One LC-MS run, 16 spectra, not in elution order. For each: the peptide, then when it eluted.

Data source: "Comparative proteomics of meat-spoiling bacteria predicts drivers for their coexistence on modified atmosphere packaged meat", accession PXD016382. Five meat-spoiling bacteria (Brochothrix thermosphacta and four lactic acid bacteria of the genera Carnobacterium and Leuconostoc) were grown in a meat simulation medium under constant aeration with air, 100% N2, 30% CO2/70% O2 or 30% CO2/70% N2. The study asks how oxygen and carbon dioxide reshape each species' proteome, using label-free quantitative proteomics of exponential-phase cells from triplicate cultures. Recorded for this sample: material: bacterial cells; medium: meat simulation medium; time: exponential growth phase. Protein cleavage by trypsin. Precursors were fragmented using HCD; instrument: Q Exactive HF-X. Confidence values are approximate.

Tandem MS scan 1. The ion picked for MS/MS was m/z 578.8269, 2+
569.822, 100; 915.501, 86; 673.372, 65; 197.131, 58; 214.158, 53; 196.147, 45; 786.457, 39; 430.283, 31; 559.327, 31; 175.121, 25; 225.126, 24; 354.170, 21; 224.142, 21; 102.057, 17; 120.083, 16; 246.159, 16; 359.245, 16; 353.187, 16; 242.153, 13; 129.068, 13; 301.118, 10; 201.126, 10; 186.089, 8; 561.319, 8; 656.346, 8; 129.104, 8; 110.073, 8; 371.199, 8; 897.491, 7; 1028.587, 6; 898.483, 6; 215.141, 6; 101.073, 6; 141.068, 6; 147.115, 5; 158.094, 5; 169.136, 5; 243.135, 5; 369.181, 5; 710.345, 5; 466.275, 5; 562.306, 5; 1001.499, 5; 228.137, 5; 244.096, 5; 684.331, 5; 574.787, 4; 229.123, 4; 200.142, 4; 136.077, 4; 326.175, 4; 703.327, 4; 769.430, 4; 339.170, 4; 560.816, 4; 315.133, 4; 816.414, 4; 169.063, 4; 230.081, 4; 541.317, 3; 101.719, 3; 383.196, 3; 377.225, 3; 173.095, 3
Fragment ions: a1 at 101.073 | E immonium at 102.057 | y1-NH3 at 158.094 | y1 at 175.121 | internal LN-CO at 200.142 | a2 at 214.158 | internal IE-CO at 215.141 | b2-H2O at 224.142 | b2-NH3 at 225.126 | internal LN at 228.137 | b2 at 242.153 | internal IE at 243.135 | internal NE at 244.096 | y2 at 246.159 | internal NEA at 315.133 | b3-H2O at 353.187 | b3-NH3 at 354.170 | y3 at 359.245 | b3 at 371.199 | y4 at 430.283 | b4-H2O at 466.275 | y5-H2O at 541.317 | y5 at 559.327 | parent-H2O 2+ at 569.822 | y6-NH3 at 656.346 | y6 at 673.372 | b6-NH3 at 710.345 | y7-NH3 at 769.430 | y7 at 786.457 | y8-H2O at 897.491 | y8-NH3 at 898.483 | y8 at 915.501 | y9 at 1028.587
Putative IDs:
- QIELNEALAR (0.99)
Looks chimeric with: ANDLTAFGQLM(ox)NASHK (3+, m/z 578.62): y1 at 147.115 | b2 at 186.089 | b3 at 301.118 | y6 at 703.327 | y7 at 816.414 | y9 at 1001.499
Eluted at 44.6 min

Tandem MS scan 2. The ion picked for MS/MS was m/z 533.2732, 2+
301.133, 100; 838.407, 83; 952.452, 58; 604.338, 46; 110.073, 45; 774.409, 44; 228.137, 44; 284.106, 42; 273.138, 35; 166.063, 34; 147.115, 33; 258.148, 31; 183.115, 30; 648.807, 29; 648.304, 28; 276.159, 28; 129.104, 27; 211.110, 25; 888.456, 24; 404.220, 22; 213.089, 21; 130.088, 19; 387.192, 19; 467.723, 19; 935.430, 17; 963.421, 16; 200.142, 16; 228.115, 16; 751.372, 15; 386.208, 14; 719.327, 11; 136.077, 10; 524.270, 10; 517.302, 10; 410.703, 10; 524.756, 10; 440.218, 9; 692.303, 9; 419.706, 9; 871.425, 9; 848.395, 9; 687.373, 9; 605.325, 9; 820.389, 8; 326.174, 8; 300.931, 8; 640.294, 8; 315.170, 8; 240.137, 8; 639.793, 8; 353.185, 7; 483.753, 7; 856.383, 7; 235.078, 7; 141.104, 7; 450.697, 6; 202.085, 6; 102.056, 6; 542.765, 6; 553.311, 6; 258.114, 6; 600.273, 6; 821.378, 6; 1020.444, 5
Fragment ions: E immonium at 102.056 | y1-H2O at 129.104 | y1-NH3 at 130.088 | y1 at 147.115 | a2 at 200.142 | internal NS at 202.085 | b2-NH3 at 211.110 | b2 at 228.137 | internal SM(ox) at 235.078 | internal QE at 258.114 | y2-H2O at 258.148 | y2 at 276.159 | b3 at 315.170 | y3-H2O at 386.208 | y3-NH3 at 387.192 | y3 at 404.220 | y7-H2O 2+ at 410.703 | y7 2+ at 419.706 | y8-H2O 2+ at 467.723 | y4 at 517.302 | parent-H2O 2+ at 524.270 | parent-NH3 2+ at 524.756 | y5 at 604.338 | y6-CH4SO at 687.373 | y6 at 751.372 | y7-CH4SO at 774.409 | y7-H2O at 820.389 | y7-NH3 at 821.378 | y7 at 838.407 | y8-CH4SO at 888.456 | y8-NH3 at 935.430 | y8 at 952.452
Putative IDs:
- INSM(ox)SIQEK (0.99)
Eluted at 26.5 min

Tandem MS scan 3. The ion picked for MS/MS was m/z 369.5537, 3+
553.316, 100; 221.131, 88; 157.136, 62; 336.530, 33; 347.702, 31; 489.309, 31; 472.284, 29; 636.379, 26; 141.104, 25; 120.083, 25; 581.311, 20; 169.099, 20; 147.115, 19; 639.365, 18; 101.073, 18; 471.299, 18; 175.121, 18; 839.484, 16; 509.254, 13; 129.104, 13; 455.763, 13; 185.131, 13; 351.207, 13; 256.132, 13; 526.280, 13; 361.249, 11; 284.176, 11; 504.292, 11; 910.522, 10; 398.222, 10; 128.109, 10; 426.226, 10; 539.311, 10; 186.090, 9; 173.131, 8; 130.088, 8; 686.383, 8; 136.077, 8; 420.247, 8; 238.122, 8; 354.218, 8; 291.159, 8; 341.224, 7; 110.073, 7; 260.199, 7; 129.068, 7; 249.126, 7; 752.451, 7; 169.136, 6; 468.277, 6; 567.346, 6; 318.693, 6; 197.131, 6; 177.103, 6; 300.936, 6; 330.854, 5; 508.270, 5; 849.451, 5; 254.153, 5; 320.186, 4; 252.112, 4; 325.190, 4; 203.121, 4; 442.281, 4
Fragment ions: Q immonium at 101.073 | H immonium at 110.073 | y1-H2O at 129.104 | y1-NH3 at 130.088 | y1 at 147.115 | a2 at 169.136 | b2 at 197.131 | y2 at 284.176 | y5 2+ at 320.186 | y9 3+ at 336.530 | y3 at 398.222 | y7 2+ at 420.247 | y8 2+ at 455.763 | y9 2+ at 504.292 | y4-H2O at 508.270 | y4-NH3 at 509.254 | y4 at 526.280 | y5 at 639.365 | y6 at 752.451 | y7 at 839.484 | y8 at 910.522
Putative IDs:
- VPASILQNHK (0.99)
Looks chimeric with: AGQYFINHR (3+, m/z 369.19): b2 at 129.068 | y1 at 175.121 | y3 at 426.226 | y4 at 539.311 | y5 at 686.383 | y6 at 849.451
Eluted at 32.3 min

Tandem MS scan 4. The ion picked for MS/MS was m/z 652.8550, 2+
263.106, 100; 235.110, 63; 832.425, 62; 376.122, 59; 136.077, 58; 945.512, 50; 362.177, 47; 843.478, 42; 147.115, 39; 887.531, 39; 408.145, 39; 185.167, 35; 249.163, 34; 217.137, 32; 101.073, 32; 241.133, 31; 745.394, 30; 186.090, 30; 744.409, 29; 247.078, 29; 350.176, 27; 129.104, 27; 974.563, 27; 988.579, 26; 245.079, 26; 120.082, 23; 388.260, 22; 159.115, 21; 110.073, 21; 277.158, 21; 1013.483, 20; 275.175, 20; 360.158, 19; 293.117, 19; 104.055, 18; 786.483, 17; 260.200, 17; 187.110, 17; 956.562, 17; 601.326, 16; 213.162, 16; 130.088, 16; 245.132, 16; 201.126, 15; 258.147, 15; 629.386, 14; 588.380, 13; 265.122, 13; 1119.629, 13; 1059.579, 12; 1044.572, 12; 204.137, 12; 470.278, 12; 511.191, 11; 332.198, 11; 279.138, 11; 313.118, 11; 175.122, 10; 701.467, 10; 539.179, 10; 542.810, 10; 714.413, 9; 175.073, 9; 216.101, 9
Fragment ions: a2 at 101.073 | M immonium at 104.055 | y1-H2O at 129.104 | y1-NH3 at 130.088 | y1 at 147.115 | b3 at 186.090 | y2-NH3 at 258.147 | y2 at 275.175 | y3 at 388.260 | y7 at 786.483 | y8 at 887.531 | y9 at 988.579 | y10 at 1119.629
Putative IDs:
- GAGMTTGLEVLQK (0.99)
Looks chimeric with: SVYIVDAQGVVR (2+, m/z 653.37): y1 at 175.122 | b2 at 187.110 | b3 at 350.176 | y7 at 744.409 | y8 at 843.478 | y9 at 956.562
Eluted at 47.0 min

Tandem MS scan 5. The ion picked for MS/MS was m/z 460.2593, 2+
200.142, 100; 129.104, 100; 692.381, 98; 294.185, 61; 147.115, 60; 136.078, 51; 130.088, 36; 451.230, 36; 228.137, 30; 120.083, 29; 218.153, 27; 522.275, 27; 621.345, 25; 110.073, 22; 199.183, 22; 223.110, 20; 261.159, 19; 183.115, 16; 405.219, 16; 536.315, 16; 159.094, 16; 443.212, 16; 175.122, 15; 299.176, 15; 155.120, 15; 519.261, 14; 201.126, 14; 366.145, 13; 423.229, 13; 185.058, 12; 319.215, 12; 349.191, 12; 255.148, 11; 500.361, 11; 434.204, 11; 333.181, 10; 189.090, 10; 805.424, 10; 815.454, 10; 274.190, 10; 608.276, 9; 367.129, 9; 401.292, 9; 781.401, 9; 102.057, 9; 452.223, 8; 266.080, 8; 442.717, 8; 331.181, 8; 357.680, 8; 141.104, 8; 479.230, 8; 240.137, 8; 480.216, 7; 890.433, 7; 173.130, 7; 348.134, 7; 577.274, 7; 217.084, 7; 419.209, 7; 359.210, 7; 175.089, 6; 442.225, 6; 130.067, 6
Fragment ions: Y immonium at 136.078 | y1 at 175.122 | a2 at 200.142 | b2 at 228.137 | y2-NH3 at 255.148 | b3 at 299.176 | y3 at 359.210 | y4 at 522.275 | y5 at 621.345 | y6 at 692.381
Putative IDs:
- NIAVYSPR (0.99)
Eluted at 36.3 min

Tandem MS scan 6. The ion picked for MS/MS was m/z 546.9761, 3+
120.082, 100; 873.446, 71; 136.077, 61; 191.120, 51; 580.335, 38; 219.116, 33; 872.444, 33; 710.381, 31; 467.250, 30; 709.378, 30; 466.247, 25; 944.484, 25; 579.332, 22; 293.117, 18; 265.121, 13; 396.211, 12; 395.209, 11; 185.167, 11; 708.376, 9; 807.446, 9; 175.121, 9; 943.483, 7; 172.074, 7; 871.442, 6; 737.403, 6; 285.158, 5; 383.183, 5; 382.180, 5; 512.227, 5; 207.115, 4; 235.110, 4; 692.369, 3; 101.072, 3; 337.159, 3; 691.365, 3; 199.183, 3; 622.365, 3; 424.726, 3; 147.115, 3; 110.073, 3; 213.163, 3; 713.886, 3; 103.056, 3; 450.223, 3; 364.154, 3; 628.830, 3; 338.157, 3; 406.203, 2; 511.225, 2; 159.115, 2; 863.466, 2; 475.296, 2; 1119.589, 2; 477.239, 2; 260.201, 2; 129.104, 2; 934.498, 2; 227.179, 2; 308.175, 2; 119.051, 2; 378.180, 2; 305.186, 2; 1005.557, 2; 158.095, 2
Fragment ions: H immonium at 110.073 | F immonium at 120.082 | y1-H2O at 129.104 | y1 at 147.115 | a2 at 185.167 | b2 at 213.163 | y2 at 260.201 | y11 2+ at 628.830 | y13 2+ at 713.886 | y7 at 863.466 | y8 at 934.498 | y9 at 1005.557 | y10 at 1119.589
Putative IDs:
- LVVAHNAAFDNNILK (0.99)
Eluted at 45.7 min

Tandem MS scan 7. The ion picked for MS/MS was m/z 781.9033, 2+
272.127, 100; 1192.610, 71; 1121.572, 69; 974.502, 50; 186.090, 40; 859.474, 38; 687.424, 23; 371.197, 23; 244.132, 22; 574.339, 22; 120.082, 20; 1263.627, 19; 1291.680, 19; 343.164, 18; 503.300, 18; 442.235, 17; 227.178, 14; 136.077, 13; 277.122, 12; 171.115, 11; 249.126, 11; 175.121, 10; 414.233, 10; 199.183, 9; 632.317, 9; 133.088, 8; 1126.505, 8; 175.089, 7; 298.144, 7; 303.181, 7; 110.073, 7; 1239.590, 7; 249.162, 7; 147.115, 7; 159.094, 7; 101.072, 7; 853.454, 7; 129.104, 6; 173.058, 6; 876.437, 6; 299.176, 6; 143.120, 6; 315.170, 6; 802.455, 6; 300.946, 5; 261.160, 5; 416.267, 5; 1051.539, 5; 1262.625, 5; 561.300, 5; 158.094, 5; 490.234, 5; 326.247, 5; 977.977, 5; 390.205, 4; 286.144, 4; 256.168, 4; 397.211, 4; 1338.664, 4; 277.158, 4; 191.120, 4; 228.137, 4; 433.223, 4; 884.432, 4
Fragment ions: Q immonium at 101.072 | F immonium at 120.082 | internal VA-CO at 143.120 | y1-NH3 at 158.094 | internal VA at 171.115 | b2 at 173.058 | y1 at 175.121 | a3 at 244.132 | internal GVV at 256.168 | b3 at 272.127 | internal GDI at 286.144 | y2 at 303.181 | b4 at 371.197 | y3 at 416.267 | b5 at 442.235 | y4 at 503.300 | y5 at 574.339 | y6 at 687.424 | y7 at 802.455 | y8 at 859.474 | y9 at 974.502 | y10 at 1121.572 | y11 at 1192.610 | y12 at 1291.680
Putative IDs:
- DGVVAFDGDIASLQR (0.99)
Eluted at 53.8 min

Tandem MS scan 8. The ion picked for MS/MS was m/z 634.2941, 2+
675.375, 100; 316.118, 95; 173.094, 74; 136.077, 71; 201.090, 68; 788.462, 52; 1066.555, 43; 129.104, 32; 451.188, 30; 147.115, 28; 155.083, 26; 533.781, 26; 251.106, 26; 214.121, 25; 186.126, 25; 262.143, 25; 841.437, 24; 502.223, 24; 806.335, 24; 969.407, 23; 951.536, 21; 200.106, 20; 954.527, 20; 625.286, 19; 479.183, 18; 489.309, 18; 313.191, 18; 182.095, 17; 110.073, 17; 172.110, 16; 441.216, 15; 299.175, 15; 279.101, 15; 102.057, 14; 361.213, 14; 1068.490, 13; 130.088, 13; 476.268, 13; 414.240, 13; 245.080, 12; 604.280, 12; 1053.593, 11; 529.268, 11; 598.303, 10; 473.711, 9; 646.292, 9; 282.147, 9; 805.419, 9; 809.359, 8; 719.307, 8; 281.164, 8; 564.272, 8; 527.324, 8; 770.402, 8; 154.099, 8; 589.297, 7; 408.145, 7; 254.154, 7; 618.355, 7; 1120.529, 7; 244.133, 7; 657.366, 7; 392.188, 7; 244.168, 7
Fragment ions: H immonium at 110.073 | Y immonium at 136.077 | a2 at 172.110 | b2-H2O at 182.095 | b2 at 200.106 | b3-H2O at 281.164 | b3-NH3 at 282.147 | b3 at 299.175 | y4 at 441.216 | b8-H2O 2+ at 473.711 | b9-H2O 2+ at 502.223 | y5 at 604.280 | parent-H2O 2+ at 625.286 | b6-H2O at 646.292 | y6 at 719.307 | y7 at 806.335 | b7-H2O at 809.359 | y8 at 969.407
Putative IDs:
- QAVYSDYHGID (0.99)
Eluted at 38.7 min

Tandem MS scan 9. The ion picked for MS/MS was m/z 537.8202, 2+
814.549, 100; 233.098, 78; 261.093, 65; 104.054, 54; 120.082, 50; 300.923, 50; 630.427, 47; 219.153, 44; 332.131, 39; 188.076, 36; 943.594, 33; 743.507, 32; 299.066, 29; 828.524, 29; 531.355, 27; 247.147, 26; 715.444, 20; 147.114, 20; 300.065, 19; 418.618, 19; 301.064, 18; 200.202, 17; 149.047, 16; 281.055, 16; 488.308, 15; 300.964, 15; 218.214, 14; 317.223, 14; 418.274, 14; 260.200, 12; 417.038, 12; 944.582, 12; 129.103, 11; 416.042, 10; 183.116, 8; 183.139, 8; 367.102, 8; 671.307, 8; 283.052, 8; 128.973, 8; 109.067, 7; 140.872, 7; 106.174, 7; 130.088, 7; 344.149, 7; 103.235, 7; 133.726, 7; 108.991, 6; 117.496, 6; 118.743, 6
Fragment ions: M immonium at 104.054 | y1-H2O at 129.103 | y1-NH3 at 130.088 | y1 at 147.114 | a2 at 233.098 | y2 at 260.200 | b2 at 261.093 | y3 at 317.223 | b3 at 332.131 | y4 at 418.274 | y5 at 531.355 | y6 at 630.427 | y7 at 743.507 | y8 at 814.549 | y9 at 943.594
Putative IDs:
- MEALVLTGIK (0.99)
Eluted at 66.1 min

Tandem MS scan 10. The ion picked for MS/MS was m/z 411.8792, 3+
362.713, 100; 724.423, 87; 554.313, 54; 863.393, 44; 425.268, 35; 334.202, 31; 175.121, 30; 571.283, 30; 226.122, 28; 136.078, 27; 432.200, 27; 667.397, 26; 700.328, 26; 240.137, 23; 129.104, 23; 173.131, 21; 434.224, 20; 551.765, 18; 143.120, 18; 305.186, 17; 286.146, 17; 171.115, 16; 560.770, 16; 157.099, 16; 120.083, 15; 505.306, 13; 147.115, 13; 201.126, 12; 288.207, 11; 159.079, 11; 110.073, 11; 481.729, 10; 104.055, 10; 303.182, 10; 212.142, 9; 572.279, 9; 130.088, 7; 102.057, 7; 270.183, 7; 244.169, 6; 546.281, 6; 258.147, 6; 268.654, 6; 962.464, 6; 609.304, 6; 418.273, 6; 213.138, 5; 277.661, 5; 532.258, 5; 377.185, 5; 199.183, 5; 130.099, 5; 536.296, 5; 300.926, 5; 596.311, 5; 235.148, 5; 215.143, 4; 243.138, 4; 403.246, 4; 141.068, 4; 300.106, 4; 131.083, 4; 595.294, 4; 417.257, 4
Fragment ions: E immonium at 102.057 | M immonium at 104.055 | H immonium at 110.073 | Y immonium at 136.078 | a2 at 143.120 | b2 at 171.115 | y1 at 175.121 | internal GTV-H2O at 240.137 | a3 at 244.169 | internal GTV at 258.147 | y4 2+ at 286.146 | y2 at 303.182 | y6 2+ at 432.200 | y3 at 434.224 | y8 2+ at 532.258 | y9-H2O 2+ at 551.765 | y9 2+ at 560.770 | y4 at 571.283 | y5 at 700.328 | y6 at 863.393 | y7 at 962.464
Putative IDs:
- IGTVYEHMQR (0.99)
Eluted at 31.9 min

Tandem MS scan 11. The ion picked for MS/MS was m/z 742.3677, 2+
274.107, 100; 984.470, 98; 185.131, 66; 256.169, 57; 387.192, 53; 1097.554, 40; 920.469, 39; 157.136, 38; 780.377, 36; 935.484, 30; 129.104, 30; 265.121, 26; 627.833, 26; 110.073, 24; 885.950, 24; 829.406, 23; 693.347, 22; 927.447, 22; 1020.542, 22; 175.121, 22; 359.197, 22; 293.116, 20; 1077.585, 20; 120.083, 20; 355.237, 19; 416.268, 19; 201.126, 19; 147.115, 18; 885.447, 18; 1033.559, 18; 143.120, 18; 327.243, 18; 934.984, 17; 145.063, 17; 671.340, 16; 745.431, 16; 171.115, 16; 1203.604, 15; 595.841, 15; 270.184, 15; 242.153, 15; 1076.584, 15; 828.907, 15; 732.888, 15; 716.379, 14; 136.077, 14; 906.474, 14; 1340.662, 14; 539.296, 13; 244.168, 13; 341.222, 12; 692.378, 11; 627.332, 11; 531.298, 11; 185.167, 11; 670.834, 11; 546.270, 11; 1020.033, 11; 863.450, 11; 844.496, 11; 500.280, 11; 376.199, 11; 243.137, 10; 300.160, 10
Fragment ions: F immonium at 120.083 | b2 at 145.063 | y1 at 175.121 | b3 at 274.107 | internal GEI at 300.160 | a4 at 359.197 | y4 at 376.199 | b4 at 387.192 | b5 at 500.280 | y7 at 693.347 | y8-CH4SO at 716.379 | y8 at 780.377 | y9-CH4SO at 863.450 | y10-CH4SO at 920.469 | y9 at 927.447 | y10 at 984.470 | y11-CH4SO at 1033.559 | y11 at 1097.554
Putative IDs:
- SGEILGFSGLM(ox)GSGR (0.90)
Looks chimeric with: IAAVVLSTQHDEDVTLDQLR (3+, m/z 741.74): b2 at 185.131 | b3 at 256.169 | b4 at 355.237 | y3 at 416.268 | y4 at 531.298 | y6 at 745.431 | y7 at 844.496 | y10 at 1203.604 | y11 at 1340.662
Eluted at 51.9 min

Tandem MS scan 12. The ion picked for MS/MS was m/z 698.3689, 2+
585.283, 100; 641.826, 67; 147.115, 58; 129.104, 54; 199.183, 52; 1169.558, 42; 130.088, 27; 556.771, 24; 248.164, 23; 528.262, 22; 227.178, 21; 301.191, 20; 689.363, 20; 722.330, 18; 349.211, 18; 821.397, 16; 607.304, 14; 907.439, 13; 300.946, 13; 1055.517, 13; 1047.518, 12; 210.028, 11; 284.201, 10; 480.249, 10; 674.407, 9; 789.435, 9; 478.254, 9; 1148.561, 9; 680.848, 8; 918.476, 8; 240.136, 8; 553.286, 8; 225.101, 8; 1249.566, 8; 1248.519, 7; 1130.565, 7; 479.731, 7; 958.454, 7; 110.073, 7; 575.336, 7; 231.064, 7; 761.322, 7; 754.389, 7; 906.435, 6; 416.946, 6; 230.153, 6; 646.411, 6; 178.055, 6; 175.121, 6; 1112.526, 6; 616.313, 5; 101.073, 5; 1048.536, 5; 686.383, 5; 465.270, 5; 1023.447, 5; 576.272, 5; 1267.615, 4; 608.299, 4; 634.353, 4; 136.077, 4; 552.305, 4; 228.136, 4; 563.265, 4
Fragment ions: H immonium at 110.073 | y1-H2O at 129.104 | y1-NH3 at 130.088 | y1 at 147.115 | a2 at 199.183 | b2 at 227.178 | internal LGG at 228.136 | y2-H2O at 230.153 | y2 at 248.164 | b3 at 284.201 | y3 at 349.211 | y4 at 478.254 | y8 2+ at 479.731 | y9 2+ at 528.262 | y10 2+ at 556.771 | b6 at 575.336 | y11-H2O 2+ at 576.272 | y11 2+ at 585.283 | y5 at 607.304 | b12-H2O 2+ at 616.313 | y12 2+ at 641.826 | a7 at 646.411 | b7 at 674.407 | parent-H2O 2+ at 689.363 | y6 at 722.330 | b8 at 789.435 | y7 at 821.397 | b9 at 918.476 | y8 at 958.454 | b10 at 1047.518 | y9 at 1055.517 | y10 at 1112.526 | b11-H2O at 1130.565 | b11 at 1148.561 | y11 at 1169.558
Putative IDs:
- ILGGPHVDEETTK (0.99)
Eluted at 32.1 min

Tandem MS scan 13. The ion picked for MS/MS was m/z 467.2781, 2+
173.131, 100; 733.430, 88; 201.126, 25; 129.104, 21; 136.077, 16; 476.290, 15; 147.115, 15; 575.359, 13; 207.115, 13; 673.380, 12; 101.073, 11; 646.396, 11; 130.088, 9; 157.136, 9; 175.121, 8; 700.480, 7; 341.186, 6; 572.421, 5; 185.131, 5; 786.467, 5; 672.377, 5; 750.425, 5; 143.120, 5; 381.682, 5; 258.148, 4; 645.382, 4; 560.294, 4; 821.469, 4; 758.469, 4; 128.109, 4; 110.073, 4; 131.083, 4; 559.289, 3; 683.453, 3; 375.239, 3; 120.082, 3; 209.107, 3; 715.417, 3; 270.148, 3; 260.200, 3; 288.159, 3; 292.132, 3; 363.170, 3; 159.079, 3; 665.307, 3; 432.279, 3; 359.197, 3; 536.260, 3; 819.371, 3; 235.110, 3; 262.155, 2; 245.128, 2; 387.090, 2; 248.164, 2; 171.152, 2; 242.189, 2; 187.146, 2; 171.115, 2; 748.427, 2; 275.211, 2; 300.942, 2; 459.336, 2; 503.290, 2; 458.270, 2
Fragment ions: internal SA-CO at 131.083 | internal AV-CO at 143.120 | internal SA at 159.079 | internal AV at 171.115 | a2 at 173.131 | y1 at 175.121 | b2 at 201.126 | y2-NH3 at 245.128 | internal VSA at 258.148 | y2 at 262.155 | b3-H2O at 270.148 | b3 at 288.159 | b4-H2O at 341.186 | b4 at 359.197 | y3 at 375.239 | b5 at 458.270 | y4 at 476.290 | y5 at 575.359 | y6 at 646.396 | y7-H2O at 715.417 | y7 at 733.430
Putative IDs:
- TVSAVTISR (0.99)
Eluted at 33.8 min

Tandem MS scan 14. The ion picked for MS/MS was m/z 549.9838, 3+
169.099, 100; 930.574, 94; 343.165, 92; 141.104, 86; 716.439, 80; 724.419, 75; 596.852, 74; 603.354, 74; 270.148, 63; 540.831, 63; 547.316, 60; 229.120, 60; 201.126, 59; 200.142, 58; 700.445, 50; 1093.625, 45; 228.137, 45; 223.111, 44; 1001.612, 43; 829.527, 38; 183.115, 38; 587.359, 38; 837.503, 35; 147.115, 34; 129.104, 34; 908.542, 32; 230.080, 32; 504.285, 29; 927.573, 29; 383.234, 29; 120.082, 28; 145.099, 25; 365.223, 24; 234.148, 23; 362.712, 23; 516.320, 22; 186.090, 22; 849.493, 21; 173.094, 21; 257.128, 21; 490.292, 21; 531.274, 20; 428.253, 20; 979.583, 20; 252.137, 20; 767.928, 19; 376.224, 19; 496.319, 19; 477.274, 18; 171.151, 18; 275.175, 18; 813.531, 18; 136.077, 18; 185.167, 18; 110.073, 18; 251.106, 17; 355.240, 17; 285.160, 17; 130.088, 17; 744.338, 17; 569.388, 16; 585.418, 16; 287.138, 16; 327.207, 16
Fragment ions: H immonium at 110.073 | y1-H2O at 129.104 | y1-NH3 at 130.088 | y1 at 147.115 | y2-H2O at 200.142 | a2 at 201.126 | b2 at 229.120 | internal NAA at 257.128 | y3 at 275.175 | internal VNA at 285.160 | internal NLV at 327.207 | b3 at 343.165 | y8 2+ at 362.712 | y11 2+ at 490.292 | y6 at 516.320 | y12 2+ at 547.316 | y7 at 587.359 | y13 2+ at 596.852 | y8 at 724.419 | y16 2+ at 767.928 | y9 at 837.503 | y10 at 908.542 | y11 at 979.583 | y12 at 1093.625
Putative IDs:
- LDNLVNAAIHAGALGAK (0.99)
Looks chimeric with: TANIDVLVVR (2+, m/z 550.34): b2 at 173.094 | b3 at 287.138 | y5 at 585.418 | y6 at 700.445 | y7 at 813.531 | y8 at 927.573
Eluted at 52.3 min

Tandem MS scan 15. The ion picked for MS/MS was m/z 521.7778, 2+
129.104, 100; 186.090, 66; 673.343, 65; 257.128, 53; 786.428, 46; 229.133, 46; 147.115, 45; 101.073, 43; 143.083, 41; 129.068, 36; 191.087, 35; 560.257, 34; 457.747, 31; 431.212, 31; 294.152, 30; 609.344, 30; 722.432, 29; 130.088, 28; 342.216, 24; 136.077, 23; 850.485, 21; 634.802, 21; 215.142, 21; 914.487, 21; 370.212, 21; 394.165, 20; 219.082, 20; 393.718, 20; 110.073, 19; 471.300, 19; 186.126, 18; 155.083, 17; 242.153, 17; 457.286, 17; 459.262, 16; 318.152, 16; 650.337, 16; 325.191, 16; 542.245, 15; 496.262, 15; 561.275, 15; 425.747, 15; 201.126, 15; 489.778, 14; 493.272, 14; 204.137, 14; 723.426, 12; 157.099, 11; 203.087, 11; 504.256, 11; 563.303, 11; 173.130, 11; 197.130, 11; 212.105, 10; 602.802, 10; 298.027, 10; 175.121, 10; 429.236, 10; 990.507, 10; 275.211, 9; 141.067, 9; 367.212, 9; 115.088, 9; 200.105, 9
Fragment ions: a2 at 101.073 | H immonium at 110.073 | b2 at 129.068 | y1-H2O at 129.104 | y1-NH3 at 130.088 | y1 at 147.115 | b3 at 186.090 | internal AGA at 200.105 | a4 at 229.133 | internal GAL at 242.153 | b4 at 257.128 | y2 at 294.152 | a5 at 342.216 | y3-CH4SO at 367.212 | b5 at 370.212 | y6 2+ at 393.718 | y8-CH4SO 2+ at 425.747 | y7 2+ at 429.236 | y3 at 431.212 | y8 2+ at 457.747 | parent-CH4SO 2+ at 489.778 | y9 2+ at 493.272 | y4-H2O at 542.245 | y4 at 560.257 | y5-CH4SO at 609.344 | y5 at 673.343 | y6-CH4SO at 722.432 | y6 at 786.428 | y8-CH4SO at 850.485 | y8 at 914.487
Putative IDs:
- GAGALLEHM(ox)K (0.99)
Eluted at 29.5 min

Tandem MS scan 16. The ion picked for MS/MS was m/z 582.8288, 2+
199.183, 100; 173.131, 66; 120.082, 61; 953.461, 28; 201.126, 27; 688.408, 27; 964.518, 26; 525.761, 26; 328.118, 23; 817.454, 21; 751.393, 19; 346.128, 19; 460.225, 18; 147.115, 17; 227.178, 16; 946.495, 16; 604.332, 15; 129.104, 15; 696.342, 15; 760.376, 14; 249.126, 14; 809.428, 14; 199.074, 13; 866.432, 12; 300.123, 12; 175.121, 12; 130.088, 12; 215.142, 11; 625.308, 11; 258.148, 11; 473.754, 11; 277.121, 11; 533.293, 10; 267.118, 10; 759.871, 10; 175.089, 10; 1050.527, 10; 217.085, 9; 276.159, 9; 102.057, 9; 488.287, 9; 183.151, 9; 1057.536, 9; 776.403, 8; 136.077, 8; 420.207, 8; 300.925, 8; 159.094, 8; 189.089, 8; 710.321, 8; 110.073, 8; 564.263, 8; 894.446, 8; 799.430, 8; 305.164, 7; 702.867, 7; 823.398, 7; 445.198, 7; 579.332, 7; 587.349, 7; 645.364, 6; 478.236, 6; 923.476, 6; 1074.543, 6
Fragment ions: E immonium at 102.057 | F immonium at 120.082 | y1-H2O at 129.104 | y1-NH3 at 130.088 | y1 at 147.115 | a2 at 173.131 | b2 at 201.126 | y8-H2O 2+ at 473.754 | y4 at 488.287 | y5 at 587.349 | y6 at 688.408 | y7-H2O at 799.430 | y7 at 817.454 | y8 at 964.518
Putative IDs:
- SLFETVNNLK (0.90)
Looks chimeric with: LPSDFALMNR (2+, m/z 582.31): y1 at 175.121 | y3 at 420.207 | y4 at 533.293 | y5 at 604.332 | y7 at 866.432 | y8 at 953.461
Eluted at 50.0 min